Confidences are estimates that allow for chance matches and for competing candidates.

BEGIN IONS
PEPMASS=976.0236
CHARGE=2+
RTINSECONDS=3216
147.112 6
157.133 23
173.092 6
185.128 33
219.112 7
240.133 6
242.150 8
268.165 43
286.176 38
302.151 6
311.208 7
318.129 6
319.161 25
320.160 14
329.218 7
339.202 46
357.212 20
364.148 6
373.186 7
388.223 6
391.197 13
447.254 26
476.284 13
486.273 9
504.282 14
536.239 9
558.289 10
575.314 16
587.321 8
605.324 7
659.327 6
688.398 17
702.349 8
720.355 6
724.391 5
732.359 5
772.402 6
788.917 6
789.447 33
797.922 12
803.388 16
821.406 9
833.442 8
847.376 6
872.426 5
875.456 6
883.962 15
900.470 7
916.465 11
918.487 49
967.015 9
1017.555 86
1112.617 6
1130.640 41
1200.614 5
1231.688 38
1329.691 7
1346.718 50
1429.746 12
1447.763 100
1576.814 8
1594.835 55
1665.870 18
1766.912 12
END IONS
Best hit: ALTAFTDTIVETLQKGDK, probability 99%
Modifications: none; Elemental formula: C86H143N21O30; Precursor mass error: +0.9 ppm; Explained intensity: 91%; Bonds covered: 15 of 17; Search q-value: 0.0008; Source protein: DNA-binding protein HU (hup, E6MGM2); Protein's organism: Pseudoramibacter alactolyticus; Measured neutral mass: 1950.033 Da; Order taken from the database: A1-L2, G16-D17
Interpreted peaks:
1447.763  y13
1017.555  y9
1594.835  y14
1346.718  y12
918.487  y8
339.202  b4-H2O
268.165  b3-H2O
1130.640  y10
1231.688  y11
286.176  b3
789.447  y7
185.128  b2
447.254  y4
319.161  y3
157.133  a2
357.212  b4
1665.870  y15
688.398  y6
575.314  y5
803.388  b8-H2O
883.962  y16 2+
504.282  b5
320.160  int. TAF
476.284  a5
797.922  y14 2+
1429.746  y13-H2O
1766.912  y16
558.289  y5-NH3
967.015  parent-H2O 2+
486.273  b5-H2O
821.406  b8
833.442  y15 2+
242.150  int. LQ
702.349  b7-H2O
1576.814  y14-H2O
587.321  b6-H2O
605.324  b6
900.470  y8-H2O
219.112  int. AF
1329.691  y12-NH3
329.218  a4
302.151  int. TAF-H2O
147.112  y1
364.148  int. FTD
720.355  b7
173.092  int. TA
788.917  y14-H2O 2+
875.456  y16-NH3 2+
318.129  int. TDT
724.391  y13 2+

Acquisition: Organisms in this study: Anaerostipes caccae and Pseudoramibacter alactolyticus. Recorded for this sample: material: cells; time: mid-exponential phase. The peptides result from digestion with trypsin. Instrument = Q Exactive; fragmentation = HCD.